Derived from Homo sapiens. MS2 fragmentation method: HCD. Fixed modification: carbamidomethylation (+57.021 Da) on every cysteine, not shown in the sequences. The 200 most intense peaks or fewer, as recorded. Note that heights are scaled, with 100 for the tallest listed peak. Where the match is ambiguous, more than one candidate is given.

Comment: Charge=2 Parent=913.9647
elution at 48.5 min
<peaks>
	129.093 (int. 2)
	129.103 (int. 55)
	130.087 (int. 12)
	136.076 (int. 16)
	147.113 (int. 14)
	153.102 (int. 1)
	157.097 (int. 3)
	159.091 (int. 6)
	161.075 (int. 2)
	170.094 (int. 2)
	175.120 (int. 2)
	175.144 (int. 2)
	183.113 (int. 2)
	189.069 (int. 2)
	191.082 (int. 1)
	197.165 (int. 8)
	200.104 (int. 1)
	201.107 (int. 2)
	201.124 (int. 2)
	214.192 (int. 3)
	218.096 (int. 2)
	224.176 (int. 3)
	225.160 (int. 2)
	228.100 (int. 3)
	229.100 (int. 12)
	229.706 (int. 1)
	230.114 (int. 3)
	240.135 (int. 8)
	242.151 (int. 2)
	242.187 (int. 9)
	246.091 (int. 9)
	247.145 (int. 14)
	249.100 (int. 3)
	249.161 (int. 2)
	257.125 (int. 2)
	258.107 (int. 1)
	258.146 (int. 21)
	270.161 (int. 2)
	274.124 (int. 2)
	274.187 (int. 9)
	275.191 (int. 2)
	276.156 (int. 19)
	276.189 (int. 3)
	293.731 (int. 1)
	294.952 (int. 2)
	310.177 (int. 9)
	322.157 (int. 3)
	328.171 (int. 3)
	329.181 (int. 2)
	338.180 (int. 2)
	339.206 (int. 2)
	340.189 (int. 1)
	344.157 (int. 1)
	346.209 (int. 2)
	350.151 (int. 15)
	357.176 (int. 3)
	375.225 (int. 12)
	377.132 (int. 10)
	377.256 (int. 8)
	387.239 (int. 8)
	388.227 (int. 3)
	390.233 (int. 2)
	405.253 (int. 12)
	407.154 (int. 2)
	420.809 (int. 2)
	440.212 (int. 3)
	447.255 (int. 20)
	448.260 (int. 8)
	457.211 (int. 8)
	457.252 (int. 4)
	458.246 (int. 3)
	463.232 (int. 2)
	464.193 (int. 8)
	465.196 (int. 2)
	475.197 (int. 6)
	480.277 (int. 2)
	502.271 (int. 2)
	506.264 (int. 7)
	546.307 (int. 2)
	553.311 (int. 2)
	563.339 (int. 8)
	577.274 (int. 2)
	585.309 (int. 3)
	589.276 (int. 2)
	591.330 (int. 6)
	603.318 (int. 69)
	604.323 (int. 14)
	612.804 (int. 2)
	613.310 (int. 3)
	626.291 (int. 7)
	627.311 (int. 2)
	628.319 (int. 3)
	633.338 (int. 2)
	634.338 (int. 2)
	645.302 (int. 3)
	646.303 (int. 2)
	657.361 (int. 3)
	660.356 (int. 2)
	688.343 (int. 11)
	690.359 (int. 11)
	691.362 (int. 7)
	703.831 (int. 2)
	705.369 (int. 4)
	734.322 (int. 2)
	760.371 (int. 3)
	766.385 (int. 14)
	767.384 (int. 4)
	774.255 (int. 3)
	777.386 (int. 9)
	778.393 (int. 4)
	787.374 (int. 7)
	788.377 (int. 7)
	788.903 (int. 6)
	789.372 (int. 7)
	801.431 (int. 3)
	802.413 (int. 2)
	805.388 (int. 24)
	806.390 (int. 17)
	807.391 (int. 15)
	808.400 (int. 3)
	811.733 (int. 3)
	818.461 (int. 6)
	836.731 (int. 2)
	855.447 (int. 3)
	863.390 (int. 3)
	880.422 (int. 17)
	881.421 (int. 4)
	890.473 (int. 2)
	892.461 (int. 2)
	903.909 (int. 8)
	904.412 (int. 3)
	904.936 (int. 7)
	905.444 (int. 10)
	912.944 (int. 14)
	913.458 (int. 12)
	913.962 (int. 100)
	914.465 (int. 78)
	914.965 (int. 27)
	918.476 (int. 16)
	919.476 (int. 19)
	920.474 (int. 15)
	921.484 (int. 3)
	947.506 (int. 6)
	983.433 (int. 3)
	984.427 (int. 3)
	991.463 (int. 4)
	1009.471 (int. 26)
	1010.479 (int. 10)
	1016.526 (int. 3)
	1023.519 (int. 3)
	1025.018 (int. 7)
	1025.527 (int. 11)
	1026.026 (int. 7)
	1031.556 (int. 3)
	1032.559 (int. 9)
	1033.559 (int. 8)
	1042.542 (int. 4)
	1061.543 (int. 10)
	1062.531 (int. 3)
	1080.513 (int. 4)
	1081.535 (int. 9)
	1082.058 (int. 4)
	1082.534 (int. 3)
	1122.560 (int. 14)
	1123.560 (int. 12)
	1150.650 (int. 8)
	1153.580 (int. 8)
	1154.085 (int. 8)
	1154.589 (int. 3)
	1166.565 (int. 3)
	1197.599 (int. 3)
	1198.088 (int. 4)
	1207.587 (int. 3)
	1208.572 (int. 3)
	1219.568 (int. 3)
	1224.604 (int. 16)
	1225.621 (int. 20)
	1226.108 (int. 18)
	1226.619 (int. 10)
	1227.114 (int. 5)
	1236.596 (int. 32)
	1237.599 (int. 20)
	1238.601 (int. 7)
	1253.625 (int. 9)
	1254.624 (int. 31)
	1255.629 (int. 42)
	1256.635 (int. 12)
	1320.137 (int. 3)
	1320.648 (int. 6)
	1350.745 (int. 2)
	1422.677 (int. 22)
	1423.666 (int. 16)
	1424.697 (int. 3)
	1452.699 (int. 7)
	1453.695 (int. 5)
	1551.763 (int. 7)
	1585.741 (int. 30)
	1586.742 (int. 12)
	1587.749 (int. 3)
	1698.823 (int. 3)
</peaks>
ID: KIYWNLENYPMVEK
Match confidence: 99%
Modified residues: none | Calculated monoisotopic mass: 1825.9073 Da | Explained intensity: 55%
Interpreted peaks: y1 (147.113), y2 (276.156), y3 (375.225), y4 (506.264), y5 (603.318), y6 (766.385), y7 (880.422), y8 (1009.471), y9 (1122.560), y10 (1236.596), y11 (1422.677), y12 (1585.741), y13 (1698.823), b2 (242.187), b3 (405.253), b4 (591.330), b5 (705.369), b6 (818.461), b7 (947.506), b8 (1061.543), b9 (1224.604), b9^2 (612.804), b11 (1452.699), b12 (1551.763), y1-H2O (129.103), y1-NH3 (130.087), y2-H2O (258.146), y5-H2O (585.309), y7-NH3 (863.390), y8-H2O (991.463), y10-NH3 (1219.568), b2-H2O (224.176), b2-NH3 (225.160), b3-H2O (387.239), b3-NH3 (388.227), b5-NH3 (688.343), b6-NH3 (801.431), b9-NH3 (1207.587), a2 (214.192), a3 (377.256), a4 (563.339), prec-NH3^2 (905.444), prec^2 (913.962), int PM-CO (201.107), int PM (229.100), int YW-CO (322.157), int PMV (328.171), int YW (350.151), int NLE (357.176), int ENY (407.154), int PMVE (457.211), int IYW (463.232), int YWN (464.193), int IYWN (577.274), immonium Y (136.076), immonium W (159.091), int YWN 13C (465.196), y5 13C (604.323), b9^2 13C (613.310), y6 13C (767.384), y7 13C (881.421), prec^2 13C (914.465), prec^2 13C2 (914.965), y8 13C (1010.479), y9 13C (1123.560), y10 13C (1237.599), y10 13C2 (1238.601), b11 13C (1453.695), y12 13C (1586.742), y12 13C2 (1587.749)